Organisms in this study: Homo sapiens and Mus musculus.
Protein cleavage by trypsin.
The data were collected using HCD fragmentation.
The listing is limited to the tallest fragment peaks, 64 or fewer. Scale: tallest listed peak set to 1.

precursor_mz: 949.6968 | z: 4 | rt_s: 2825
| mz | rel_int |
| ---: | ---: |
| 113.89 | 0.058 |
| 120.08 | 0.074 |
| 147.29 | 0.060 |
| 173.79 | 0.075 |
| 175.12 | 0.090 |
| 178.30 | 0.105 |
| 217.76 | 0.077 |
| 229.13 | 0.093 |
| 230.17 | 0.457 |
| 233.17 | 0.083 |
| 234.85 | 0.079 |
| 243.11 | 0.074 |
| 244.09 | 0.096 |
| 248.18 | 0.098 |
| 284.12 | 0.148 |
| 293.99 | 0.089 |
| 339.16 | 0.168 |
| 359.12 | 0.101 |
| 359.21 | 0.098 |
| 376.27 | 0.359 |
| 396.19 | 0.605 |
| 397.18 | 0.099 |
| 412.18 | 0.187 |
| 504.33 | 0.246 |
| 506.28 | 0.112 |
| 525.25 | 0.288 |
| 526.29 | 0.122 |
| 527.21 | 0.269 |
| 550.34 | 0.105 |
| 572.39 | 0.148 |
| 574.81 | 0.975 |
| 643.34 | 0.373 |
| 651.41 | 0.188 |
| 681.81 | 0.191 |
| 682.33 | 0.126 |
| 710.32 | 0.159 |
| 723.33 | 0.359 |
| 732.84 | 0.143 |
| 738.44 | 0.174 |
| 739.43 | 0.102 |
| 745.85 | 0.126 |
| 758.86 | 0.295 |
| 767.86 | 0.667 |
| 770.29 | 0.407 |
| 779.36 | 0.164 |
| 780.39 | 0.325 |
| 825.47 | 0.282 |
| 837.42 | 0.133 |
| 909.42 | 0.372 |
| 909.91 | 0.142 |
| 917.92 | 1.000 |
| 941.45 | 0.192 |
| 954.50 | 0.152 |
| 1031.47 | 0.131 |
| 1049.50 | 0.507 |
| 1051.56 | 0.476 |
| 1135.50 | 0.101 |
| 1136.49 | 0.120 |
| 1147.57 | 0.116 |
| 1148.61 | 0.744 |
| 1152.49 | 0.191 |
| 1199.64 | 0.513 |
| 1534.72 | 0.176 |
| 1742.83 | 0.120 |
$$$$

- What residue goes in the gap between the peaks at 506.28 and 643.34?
  They sit 137.06 apart, and that matches histidine (H) (residue mass 137.06).

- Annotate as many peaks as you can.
  376.27: y(1) +K[TMT6plex] | 504.33: y(2) +Q | 651.41: y(3) +F | 738.44: y(4) +S | 825.47: y(5) +S | 954.50: y(6) +E | 1051.56: y(7) +P | 526.29: y(7)^2 | 1148.61: y(8) +P | 574.81: y(8)^2 | 359.21: b(1) +[TMT6plex]-E | 506.28: b(2) +F | 643.34: b(3) +H | 780.39: b(4) +H | 837.42: b(5) +G | 1049.50: b(7) +PD | 525.25: b(7)^2 | 681.81: b(10)^2 +PTD | 1534.72: b(12) +TA | 767.86: b(12)^2 | 909.42: b(15)^2 +PGE | 1152.49: b(19)^2 | 723.33: b(11)-H2O^2 | 758.86: b(12)-H2O^2 | 244.09: QD internal | 284.12: PGE internal | 359.12: DQD internal | 412.18: PGEQ internal | 527.21: PGEQD internal | 120.08: immonium F | 230.17: intact tag

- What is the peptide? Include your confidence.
    [TMT6plex]-EFHHGPDPTDTAPGEQDQDVASSPPESSFQK[TMT6plex] (prob. 0.99)

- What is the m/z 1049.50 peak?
  m/z 1049.50 = b(7); the first 7 residues (EFHHGPD), charge 1+.

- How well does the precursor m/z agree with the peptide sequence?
  The error is -3.2 ppm relative to the theoretical m/z of 949.6998.

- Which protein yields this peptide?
  Endoplasmic reticulum resident protein 44 (Erp44, Q9D1Q6, Mus musculus), residues 359 to 389.

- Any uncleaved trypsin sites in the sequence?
  Missed sites: 0.